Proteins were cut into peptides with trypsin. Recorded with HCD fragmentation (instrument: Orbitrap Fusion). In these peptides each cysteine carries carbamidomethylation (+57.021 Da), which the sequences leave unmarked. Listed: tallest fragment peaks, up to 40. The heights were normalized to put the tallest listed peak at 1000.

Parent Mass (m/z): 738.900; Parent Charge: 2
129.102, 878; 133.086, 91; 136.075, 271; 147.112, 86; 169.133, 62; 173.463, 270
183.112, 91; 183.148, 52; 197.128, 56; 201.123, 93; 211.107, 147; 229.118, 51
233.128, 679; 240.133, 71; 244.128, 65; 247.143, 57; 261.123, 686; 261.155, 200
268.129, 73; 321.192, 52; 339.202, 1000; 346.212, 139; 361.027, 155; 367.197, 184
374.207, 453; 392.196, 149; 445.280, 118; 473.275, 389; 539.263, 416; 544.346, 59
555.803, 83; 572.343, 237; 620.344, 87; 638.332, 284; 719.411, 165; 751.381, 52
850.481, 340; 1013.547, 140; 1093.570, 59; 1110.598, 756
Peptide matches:
1. (-17.03)-QVGVPYIVVFMNK (99%)
Formula: C71H109N15O17S; Theoretical neutral mass: 1475.7847 Da; Intensity explained: 72%; Backbone bonds with an ion: 10 of 12; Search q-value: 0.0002; Measured neutral mass: 1475.785 Da
Peak identities: y1-H2O at 129.10; imm(Y) at 136.08; y1 at 147.11; a2 at 183.11; b2 at 211.11; a3 at 240.13; y2-NH3 at 244.13; y2 at 261.16; b3 at 268.13; a4 at 339.20; internal VVF at 346.21; b4 at 367.20; internal PYI at 374.21; y3 at 392.20; internal VPYI at 473.28; y4 at 539.26; y9(2+) at 555.80; internal PYIVV at 572.34; y5 at 638.33; internal PYIVVF at 719.41; y7 at 850.48; y8 at 1013.55; y9-NH3 at 1093.57; y9 at 1110.60